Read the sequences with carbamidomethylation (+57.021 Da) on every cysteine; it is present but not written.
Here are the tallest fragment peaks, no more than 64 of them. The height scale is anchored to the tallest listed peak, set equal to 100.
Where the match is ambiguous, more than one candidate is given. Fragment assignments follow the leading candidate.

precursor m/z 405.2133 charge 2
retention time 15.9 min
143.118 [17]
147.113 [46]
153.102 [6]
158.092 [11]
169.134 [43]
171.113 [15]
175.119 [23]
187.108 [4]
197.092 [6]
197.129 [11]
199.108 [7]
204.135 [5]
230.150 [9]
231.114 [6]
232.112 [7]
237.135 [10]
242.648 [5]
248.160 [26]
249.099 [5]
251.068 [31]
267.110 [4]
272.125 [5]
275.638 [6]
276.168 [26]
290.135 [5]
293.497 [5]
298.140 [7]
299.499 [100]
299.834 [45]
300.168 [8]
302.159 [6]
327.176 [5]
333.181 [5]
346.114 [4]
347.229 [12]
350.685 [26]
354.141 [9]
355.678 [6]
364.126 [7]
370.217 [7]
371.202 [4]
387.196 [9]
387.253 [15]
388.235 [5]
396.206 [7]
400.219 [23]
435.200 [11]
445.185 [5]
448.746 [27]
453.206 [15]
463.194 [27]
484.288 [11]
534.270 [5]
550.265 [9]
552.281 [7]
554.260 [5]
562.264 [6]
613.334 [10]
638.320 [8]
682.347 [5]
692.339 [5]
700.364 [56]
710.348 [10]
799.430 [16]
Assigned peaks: 147.113: y(1) +K, 248.160: y(2) +T, 347.229: y(3) +V, 364.126: b(3) +S[-18.0106]M[+15.9949]F, 463.194: b(4) +V, 562.264: b(5) +V, 230.150: y(2)-H2O, 346.114: b(3)-H2O, 445.185: b(4)-H2O, 435.200: a(4), 534.270: a(5), 396.206: precursor-H2O^2+
Hits:
  S[-18.0106]M[+15.9949]FVVTK [0.85]
  anything else [0.15]
Molecular formula: C37H60N8O10S | Theoretical neutral mass: 808.4153 Da | Share of listed intensity explained: 19% | Backbone bonds with an ion: 4 of 6 | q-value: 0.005 | Protein: Leukemia inhibitory factor receptor (Lifr, P42703) | Species: Mus musculus

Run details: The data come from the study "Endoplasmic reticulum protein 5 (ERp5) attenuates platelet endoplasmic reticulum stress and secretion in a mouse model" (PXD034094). Origin (species): Mus musculus. Sample details: genotype: wild type; material: platelet releasate; treatment: thrombin 0.5 U/ml; time: 5 min; sex: male. Proteins were proteolysed with trypsin. Instrument: Q Exactive HF, HCD.